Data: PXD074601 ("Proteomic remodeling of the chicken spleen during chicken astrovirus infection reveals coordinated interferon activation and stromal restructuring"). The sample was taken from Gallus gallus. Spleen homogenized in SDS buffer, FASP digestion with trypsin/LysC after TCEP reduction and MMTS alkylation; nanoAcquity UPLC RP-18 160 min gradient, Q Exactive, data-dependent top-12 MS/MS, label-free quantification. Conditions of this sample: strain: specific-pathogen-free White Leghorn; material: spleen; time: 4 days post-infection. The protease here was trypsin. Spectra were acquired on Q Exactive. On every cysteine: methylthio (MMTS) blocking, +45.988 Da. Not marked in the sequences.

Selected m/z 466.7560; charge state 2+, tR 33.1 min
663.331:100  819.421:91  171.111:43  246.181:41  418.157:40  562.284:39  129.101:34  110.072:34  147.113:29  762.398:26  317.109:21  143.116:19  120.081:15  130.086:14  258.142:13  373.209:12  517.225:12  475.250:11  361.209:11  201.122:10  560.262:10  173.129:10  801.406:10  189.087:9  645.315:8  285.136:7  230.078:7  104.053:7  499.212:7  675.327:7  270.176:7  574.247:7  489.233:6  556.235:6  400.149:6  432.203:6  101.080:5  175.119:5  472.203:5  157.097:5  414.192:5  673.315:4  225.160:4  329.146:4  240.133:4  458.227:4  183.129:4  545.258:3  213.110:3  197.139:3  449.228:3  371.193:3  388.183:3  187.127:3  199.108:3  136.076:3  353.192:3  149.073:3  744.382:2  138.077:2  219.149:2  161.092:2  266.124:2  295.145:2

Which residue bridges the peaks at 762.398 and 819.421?
The gap is 57.023, which matches glycine (G), residue mass 57.021.

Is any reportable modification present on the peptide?
Modifications to report: none.

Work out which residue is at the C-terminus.
Residue: lysine (K).

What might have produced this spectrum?
LGVTSNDVK, probability 99%

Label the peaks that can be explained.
129.10 [y1-H2O]; 130.09 [y1-NH3]; 143.12 [a2]; 147.11 [y1]; 157.10 [internal-GV]; 161.09 [internal-TS-CO]; 171.11 [b2]; 173.13 [internal-VT-CO]; 189.09 [internal-TS]; 201.12 [internal-VT]; 230.08 [internal-ND]; 246.18 [y2]; 317.11 [internal-SND]; 329.15 [internal-NDV]; 361.21 [y3]; 418.16 [internal-TSND]; 458.23 [y4-NH3]; 475.25 [y4]; 545.26 [y5-NH3]; 562.28 [y5]; 645.32 [y6-H2O]; 663.33 [y6]; 744.38 [y7-H2O]; 762.40 [y7]; 801.41 [y8-H2O]; 819.42 [y8]

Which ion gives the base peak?
The peak at m/z 663.331 belongs to y6, i.e. the last 6 residues (TSNDVK), charge 1+.

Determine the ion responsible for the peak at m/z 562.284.
m/z 562.284, ion y5, the last 5 residues (SNDVK), charge 1+.